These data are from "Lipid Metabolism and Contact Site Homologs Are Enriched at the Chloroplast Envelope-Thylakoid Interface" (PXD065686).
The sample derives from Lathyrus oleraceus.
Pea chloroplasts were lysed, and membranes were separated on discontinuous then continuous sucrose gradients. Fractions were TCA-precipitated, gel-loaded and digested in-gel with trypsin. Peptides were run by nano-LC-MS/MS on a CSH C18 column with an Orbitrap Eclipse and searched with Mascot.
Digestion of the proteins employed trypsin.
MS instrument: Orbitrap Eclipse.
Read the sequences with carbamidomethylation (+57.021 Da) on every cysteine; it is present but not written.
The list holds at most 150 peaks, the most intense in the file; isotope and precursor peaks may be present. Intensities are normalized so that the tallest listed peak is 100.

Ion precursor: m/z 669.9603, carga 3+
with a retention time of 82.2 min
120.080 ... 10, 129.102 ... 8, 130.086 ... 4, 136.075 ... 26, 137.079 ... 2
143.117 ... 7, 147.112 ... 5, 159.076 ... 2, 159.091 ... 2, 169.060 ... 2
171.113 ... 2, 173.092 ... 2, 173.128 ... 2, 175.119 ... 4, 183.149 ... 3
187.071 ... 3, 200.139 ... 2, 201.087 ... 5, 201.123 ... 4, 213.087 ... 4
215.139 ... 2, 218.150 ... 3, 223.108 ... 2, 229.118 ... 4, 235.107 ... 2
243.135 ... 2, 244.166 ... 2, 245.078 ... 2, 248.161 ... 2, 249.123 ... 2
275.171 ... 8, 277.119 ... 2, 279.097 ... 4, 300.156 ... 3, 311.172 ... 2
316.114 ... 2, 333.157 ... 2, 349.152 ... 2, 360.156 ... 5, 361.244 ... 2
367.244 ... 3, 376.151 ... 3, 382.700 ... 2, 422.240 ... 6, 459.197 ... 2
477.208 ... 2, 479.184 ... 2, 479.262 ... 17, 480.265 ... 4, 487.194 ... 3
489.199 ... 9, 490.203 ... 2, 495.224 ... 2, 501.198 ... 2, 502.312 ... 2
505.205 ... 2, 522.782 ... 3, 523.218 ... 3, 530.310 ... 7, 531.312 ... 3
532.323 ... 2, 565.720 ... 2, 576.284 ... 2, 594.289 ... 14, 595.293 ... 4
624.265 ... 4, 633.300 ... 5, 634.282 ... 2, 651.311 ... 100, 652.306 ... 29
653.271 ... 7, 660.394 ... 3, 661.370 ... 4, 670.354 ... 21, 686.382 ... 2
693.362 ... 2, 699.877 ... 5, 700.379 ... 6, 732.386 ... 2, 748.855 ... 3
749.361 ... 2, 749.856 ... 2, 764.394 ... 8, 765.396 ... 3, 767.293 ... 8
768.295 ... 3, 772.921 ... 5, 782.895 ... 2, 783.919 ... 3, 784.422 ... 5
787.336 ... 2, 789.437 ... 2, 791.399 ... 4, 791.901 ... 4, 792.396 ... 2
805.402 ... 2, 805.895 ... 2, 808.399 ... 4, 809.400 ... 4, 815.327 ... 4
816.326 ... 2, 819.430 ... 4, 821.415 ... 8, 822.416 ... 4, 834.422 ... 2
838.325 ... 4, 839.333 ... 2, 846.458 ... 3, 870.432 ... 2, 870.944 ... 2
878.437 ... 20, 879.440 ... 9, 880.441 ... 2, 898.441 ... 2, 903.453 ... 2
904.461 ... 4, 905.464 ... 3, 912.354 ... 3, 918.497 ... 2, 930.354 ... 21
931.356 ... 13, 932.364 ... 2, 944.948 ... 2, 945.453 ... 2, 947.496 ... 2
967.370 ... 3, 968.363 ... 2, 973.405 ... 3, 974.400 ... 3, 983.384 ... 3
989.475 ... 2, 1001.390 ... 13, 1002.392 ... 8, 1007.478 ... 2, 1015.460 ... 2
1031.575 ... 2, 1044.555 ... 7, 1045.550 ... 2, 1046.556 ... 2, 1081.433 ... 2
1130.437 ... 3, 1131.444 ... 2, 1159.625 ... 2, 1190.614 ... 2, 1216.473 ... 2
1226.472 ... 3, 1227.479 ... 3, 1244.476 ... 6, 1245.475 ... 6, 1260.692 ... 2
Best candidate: YPDFEYDAEGGIGN(+0.98)GFGAK
Posterior probability: 0.99
Elemental formula: C91H122N20O32
Monoisotopic mass: 2006.8534 Da
Precursor mass error: +2.8 ppm
Matched intensity: 61%
Cleavages seen: 15 of 18
Species: Pisum sativum
Peaks accounted for: 120.08 = immonium F, 129.10 = y1-H2O, 130.09 = y1-NH3, 136.08 = immonium Y, 137.08 = immonium Y isotope, 143.12 = int. GI-CO, 147.11 = y1, 159.08 = int. DA-CO, 171.11 = int. GI, 173.09 = int. AE-CO, 187.07 = int. DA, 200.14 = y2-H2O, 201.09 = int. AE, 201.12 = y2-NH3, 213.09 = int. PD, 218.15 = y2, 249.12 = int. FE-CO, 275.17 = y3, 277.12 = int. FE, 279.10 = int. YD, 316.11 = int. DAE, 333.16 = int. GFGA, 360.16 = int. PDF, 376.15 = b3, 382.70 = y8(2+), 422.24 = y4, 479.26 = y5, 480.27 = y5 isotope, 489.20 = int. PDFE, 490.20 = int. PDFE isotope, 495.22 = a4, 505.21 = b4-H2O, 523.22 = b4, 594.29 = y6, 595.29 = y6 isotope, 634.28 = y7-NH3, 651.31 = y7, 764.39 = y8, 765.40 = y8 isotope, 767.29 = int. PDFEYD, 768.30 = int. PDFEYD isotope, 787.34 = a6, 815.33 = b6, 816.33 = b6 isotope, 821.42 = y9, 822.42 = y9 isotope, 878.44 = y10, 879.44 = y10 isotope, 880.44 = y10 2nd isotope, 930.35 = b7, 931.36 = b7 isotope, 932.36 = b7 2nd isotope, 983.38 = b8-H2O, 989.48 = y11-H2O, 1001.39 = b8, 1002.39 = b8 isotope, 1007.48 = y11, 1130.44 = b9, 1131.44 = b9 isotope, 1216.47 = a11, 1226.47 = b11-H2O, 1227.48 = b11-H2O isotope, 1244.48 = b11, 1245.48 = b11 isotope